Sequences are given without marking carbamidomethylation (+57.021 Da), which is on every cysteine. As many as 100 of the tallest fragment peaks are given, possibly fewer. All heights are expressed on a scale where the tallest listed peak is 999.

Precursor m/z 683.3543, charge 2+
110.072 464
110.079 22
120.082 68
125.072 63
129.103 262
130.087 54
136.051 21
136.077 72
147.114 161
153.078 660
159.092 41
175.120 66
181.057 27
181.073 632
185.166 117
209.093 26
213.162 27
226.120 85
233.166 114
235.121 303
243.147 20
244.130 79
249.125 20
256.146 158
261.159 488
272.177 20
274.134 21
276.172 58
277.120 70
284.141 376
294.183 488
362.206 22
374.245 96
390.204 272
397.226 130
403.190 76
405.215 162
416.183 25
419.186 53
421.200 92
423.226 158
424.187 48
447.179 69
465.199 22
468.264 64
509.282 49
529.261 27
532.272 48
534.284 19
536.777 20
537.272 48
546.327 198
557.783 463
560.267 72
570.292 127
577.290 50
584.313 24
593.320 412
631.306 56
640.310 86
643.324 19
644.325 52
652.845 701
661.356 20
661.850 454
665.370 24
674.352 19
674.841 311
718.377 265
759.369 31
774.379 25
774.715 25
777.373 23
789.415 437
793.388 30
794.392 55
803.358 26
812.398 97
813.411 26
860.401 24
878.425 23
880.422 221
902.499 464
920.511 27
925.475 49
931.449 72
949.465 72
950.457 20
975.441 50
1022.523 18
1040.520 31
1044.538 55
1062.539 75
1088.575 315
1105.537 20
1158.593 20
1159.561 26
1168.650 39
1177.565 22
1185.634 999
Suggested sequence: (carb)-HPWIAGDTALNK
Match confidence: 99%
Mods: carbamylation on the N-terminus | Molecular formula: C61H92N18O18 | Cleavages seen: 10 of 11 | Organism: Homo sapiens | Observed mass: 1364.694 Da | Stretches of unproven order: T8-A9
Peak identities: {"Imm-H": 110.07, "y1-H2O+": 129.10, "y1-NH3+": 130.09, "y1+": 147.11, "a1+": 153.08, "Imm-W": 159.09, "b1+": 181.07, "y2-H2O+": 243.15, "y2-NH3+": 244.13, "int(PW-CO)": 256.15, "y2+": 261.16, "int(PW)": 284.14, "y3+": 374.25, "int(PWI)": 397.23, "int(PWIA)": 468.26, "y5+": 546.33, "b4+": 577.29, "y11-H2O++": 584.31, "y11++": 593.32, "int(PWIAGD)": 640.31, "y6-NH3+": 644.33, "y6+": 661.36, "prec-H2O++": 674.35, "prec-NH3++": 674.84, "y7+": 718.38, "y8+": 789.42, "y9+": 902.50, "y10+": 1088.58, "y11+": 1185.63}

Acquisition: Sample species: Homo sapiens. The sample was digested using trypsin. Fragmentation was done with HCD.